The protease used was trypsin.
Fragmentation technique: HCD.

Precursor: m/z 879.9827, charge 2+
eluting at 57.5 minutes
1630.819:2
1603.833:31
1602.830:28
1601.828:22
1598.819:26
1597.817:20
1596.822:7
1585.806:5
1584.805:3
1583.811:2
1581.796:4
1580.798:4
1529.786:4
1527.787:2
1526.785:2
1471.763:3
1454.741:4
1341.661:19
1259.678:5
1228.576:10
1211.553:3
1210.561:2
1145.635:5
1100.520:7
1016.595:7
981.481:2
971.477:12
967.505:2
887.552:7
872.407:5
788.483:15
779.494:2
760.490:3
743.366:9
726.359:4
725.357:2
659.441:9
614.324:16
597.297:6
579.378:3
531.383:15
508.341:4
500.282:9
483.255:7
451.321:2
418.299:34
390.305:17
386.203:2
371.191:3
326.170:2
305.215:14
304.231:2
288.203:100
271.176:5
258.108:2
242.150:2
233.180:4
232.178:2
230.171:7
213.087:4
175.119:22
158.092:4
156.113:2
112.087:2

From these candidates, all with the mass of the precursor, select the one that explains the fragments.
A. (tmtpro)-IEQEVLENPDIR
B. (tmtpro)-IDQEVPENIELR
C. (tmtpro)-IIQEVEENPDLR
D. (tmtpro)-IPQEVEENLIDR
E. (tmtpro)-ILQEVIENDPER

Candidate C, (tmtpro)-IIQEVEENPDLR.

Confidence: very high
Marked peaks: 175.119 [y1] | 288.203 [y2] | 500.282 [y4] | 614.324 [y5] | 743.366 [y6] | 872.407 [y7] | 971.477 [y8] | 1100.520 [y9] | 1228.576 [y10] | 1341.661 [y11] | 418.299 [b1] | 531.383 [b2] | 659.441 [b3] | 788.483 [b4] | 887.552 [b5] | 1016.595 [b6] | 1145.635 [b7] | 1259.678 [b8] | 1471.763 [b10] | 158.092 [y1-NH3] | 271.176 [y2-NH3] | 386.203 [y3-NH3] | 483.255 [y4-NH3] | 597.297 [y5-NH3] | 725.357 [y6-H2O] | 1210.561 [y10-H2O] | 1211.553 [y10-NH3] | 1454.741 [b10-NH3] | 390.305 [a1] | 760.490 [a4] | 213.087 [internal PD] | 242.150 [internal IQ] | 258.108 [internal QE] | 326.170 [internal PDL] | 371.191 [internal IQE] | 112.087 [imm R-NH3] | 305.215 [cleaved tag]